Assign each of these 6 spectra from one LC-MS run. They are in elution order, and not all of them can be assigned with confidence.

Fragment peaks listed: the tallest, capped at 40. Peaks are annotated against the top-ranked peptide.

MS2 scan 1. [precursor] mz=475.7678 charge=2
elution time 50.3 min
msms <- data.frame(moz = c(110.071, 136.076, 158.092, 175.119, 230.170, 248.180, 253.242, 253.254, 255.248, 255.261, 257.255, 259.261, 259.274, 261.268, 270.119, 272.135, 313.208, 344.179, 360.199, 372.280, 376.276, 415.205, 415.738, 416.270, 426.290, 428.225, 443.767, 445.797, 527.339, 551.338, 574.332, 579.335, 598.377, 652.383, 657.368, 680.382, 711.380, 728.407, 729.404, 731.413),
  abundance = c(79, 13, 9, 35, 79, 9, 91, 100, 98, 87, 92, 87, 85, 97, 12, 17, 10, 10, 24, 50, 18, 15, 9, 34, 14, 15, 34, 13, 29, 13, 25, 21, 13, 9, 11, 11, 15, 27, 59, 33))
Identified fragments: -
Possible peptides: unknown

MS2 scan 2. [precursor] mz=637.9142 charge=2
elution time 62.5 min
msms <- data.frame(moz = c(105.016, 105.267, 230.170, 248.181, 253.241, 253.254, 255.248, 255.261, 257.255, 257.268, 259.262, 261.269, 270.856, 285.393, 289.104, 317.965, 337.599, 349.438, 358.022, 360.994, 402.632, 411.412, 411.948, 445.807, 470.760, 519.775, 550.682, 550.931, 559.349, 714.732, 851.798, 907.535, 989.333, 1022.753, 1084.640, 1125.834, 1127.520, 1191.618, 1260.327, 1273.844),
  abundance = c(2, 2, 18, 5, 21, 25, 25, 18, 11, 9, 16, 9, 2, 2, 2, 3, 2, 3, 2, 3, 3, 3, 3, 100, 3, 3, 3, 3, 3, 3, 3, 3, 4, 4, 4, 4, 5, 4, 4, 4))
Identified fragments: -
Possible peptides: unknown

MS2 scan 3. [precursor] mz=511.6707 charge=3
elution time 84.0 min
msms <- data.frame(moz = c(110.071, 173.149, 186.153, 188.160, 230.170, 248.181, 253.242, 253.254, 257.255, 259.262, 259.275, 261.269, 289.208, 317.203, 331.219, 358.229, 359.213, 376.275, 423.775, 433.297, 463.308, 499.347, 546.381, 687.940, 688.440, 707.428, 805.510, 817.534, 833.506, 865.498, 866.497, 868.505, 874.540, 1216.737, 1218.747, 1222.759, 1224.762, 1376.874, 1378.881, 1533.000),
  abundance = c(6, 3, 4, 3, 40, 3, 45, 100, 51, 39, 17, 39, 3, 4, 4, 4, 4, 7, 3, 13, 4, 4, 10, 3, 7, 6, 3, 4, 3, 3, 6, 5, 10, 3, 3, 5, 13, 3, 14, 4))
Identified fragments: 230.170 [tag ion]; 331.219 [a1]; 359.213 [b1]; 376.275 [y1]; 433.297 [y2]; 546.381 [y3]; 817.534 [y6]; 874.540 [b4]; 1533.000 [precursor]
Possible peptides:
  [+229.1629]-EK[+229.1629]GTILGK[+229.1629] (high, 90%)
Mass error: -0.2 ppm; Intensity explained: 19%; Bonds covered: 6 of 7; Taxon: Mytilus galloprovincialis

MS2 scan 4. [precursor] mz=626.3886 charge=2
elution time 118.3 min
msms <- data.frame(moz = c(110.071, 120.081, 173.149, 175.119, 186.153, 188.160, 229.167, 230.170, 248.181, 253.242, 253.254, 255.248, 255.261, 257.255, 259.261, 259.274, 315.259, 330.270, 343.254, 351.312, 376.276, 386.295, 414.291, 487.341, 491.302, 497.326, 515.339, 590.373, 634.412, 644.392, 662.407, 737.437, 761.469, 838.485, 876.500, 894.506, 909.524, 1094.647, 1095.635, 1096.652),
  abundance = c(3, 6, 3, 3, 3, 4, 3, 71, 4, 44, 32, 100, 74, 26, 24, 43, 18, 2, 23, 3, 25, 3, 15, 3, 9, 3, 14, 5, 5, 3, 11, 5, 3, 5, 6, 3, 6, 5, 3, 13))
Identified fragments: 120.081 [immonium F]; 230.170 [tag ion]; 315.259 [a1]; 343.254 [b1]; 376.276 [y1]; 386.295 [a2]; 414.291 [b2]; 487.341 [a3]; 491.302 [y2]; 497.326 [b3-H2O]; 515.339 [b3]; 590.373 [y3]; 634.412 [a4]; 644.392 [b4-H2O]; 662.407 [b4]; 737.437 [y4]; 761.469 [b5]; 838.485 [y5]; 876.500 [b6]; 909.524 [y6]
Possible peptides:
  [+229.1629]-LATFVDK[+229.1629] (high, 95%)
Mass error: -1.1 ppm; Intensity explained: 38%; Bonds covered: 6 of 6

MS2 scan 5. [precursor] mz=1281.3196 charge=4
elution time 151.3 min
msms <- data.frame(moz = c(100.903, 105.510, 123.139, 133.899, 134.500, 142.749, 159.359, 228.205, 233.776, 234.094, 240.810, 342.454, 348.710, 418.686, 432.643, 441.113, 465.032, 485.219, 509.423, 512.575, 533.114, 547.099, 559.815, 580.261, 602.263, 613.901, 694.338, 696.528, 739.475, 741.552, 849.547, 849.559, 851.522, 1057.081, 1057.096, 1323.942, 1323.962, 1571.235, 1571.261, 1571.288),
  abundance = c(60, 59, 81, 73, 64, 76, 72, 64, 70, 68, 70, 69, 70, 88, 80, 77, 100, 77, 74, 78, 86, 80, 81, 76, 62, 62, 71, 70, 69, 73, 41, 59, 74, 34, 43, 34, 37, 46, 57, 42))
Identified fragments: 602.263 [b6]
Possible peptides:
  [+42.0106]-M[+15.9949]AQAAASTC[+57.0215]EIC[+57.0215]TAGPGEYYC[+57.0215]QQC[+57.0215]DQSFC[+57.0215]GSC[+57.0215]K[+229.1629]SSHLRTK[+229.1629] (low, 60%)
  [+229.1629]-NC[+57.0215]ANEM[+15.9949]HGGWWYSDC[+57.0215]EYADLNQNYRSMRWLYDMGQVK[+229.1629] (very low, 10%)
More than one sequence is compatible with the scan.

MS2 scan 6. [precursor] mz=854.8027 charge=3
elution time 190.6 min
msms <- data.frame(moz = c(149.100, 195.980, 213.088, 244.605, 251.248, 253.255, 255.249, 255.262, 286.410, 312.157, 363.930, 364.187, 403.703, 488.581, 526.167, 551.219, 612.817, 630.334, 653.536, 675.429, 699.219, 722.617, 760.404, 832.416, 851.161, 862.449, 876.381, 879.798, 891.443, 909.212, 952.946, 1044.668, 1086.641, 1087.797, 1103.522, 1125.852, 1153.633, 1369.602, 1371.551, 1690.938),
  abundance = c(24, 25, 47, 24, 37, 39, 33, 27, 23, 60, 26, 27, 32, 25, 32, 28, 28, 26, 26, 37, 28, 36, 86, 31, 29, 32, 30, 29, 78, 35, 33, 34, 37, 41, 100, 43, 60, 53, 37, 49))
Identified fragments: 675.429 [y4]; 760.404 [b5]; 891.443 [b6]; 1103.522 [b8]
Possible peptides:
  [+229.1629]-ISSNEMPDVIQIMTVAEVK[+229.1629] (low, 60%)

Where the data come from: Sampled organism(s): Mytilus galloprovincialis. Proteolysis: trypsin. Instrument | LTQ Orbitrap Elite.